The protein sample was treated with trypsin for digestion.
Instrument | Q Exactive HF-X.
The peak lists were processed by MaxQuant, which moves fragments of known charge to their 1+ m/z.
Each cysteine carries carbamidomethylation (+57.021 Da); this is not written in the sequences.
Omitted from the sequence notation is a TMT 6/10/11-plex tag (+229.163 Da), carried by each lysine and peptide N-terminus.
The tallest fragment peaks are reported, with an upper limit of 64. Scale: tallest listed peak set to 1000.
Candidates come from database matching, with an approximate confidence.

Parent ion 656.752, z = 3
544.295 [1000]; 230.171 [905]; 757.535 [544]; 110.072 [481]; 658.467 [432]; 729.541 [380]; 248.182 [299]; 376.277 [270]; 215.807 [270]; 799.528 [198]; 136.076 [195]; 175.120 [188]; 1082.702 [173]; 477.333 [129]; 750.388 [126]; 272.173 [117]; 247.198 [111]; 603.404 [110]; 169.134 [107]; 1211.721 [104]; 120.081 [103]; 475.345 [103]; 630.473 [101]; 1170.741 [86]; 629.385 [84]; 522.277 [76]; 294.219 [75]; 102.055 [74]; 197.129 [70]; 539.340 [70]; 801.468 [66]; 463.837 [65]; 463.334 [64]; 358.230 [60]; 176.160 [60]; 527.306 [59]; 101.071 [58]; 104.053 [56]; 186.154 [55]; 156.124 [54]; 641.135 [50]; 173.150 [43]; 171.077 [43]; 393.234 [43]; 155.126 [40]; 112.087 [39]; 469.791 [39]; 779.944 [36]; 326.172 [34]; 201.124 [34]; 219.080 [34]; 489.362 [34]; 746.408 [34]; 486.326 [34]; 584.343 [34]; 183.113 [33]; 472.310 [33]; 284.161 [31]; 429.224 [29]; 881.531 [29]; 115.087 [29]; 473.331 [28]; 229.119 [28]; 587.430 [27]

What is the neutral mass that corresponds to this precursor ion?
1967.234 Da; that is (m/z − 1.00728) times 3.

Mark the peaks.
m/z 475.35: y2 +KV
m/z 603.40: y3 +Q
m/z 799.53: y5 +PV
m/z 1211.72: y9
m/z 587.43: b1 +K
m/z 294.22: b1++
m/z 658.47: b2 +A
m/z 757.54: b3 +V
m/z 477.33: b5++ +PV
m/z 1082.70: b6 +E
m/z 630.47: a2
m/z 729.54: a3
m/z 284.16: internal SPV
m/z 326.17: internal PVE
m/z 101.07: imm. Q
m/z 102.06: imm. E
m/z 230.17: cleaved tag

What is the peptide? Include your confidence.
  KAVPVESPVQKV, firm

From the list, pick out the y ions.
y2, y3, y5 and y9.

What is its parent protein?
Adenosine 3'-phospho 5'-phosphosulfate transporter 1 (SLC35B2, Q8TB61), residues 421 to 432.